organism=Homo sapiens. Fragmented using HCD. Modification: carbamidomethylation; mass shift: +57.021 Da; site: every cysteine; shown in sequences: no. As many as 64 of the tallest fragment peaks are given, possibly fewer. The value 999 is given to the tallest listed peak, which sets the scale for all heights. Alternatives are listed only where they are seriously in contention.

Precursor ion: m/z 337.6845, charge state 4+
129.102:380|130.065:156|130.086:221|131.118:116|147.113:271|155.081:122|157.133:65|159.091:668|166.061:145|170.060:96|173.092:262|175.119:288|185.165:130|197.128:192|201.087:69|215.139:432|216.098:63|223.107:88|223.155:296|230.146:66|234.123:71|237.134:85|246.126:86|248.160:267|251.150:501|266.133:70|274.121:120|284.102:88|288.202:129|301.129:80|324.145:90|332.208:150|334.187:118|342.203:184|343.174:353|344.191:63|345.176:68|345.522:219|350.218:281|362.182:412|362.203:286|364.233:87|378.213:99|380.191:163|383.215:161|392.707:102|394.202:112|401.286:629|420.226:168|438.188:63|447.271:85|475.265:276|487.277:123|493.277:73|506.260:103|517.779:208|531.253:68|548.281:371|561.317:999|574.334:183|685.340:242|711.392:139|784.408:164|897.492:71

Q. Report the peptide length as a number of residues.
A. It contains 11 residues.

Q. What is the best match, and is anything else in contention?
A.
  AELHLVHWNTK	almost certain

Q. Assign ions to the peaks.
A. {"147.113": "y1", "248.160": "y2", "362.203": "y3", "548.281": "y4", "685.340": "y5", "343.174": "y5++", "784.408": "y6", "392.707": "y6++", "897.492": "y7", "517.779": "y8++", "345.522": "y8+++", "383.215": "y9+++", "201.087": "b2", "129.102": "y1-H2O", "130.086": "y1-NH3", "230.146": "y2-H2O", "344.191": "y3-H2O", "345.176": "y3-NH3", "531.253": "y4-NH3", "266.133": "y4-NH3++", "173.092": "a2", "350.218": "int HLV", "362.182": "int ELH-H2O", "364.233": "int LHL", "380.191": "int ELH", "438.188": "int HWN", "487.277": "int HLVH", "493.277": "int ELHL", "159.091": "imm. W"}

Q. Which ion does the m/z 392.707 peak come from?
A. Ion y6++ is the peak at m/z 392.707: the last 6 residues (VHWNTK), charge 2+.

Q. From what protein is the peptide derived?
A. Carbonic anhydrase 2 (CA2, P00918), residues 116 to 126.

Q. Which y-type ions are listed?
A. y1, y2, y3, y4, y5, y6, y7, y8 and y9.

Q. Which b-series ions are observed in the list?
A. b2.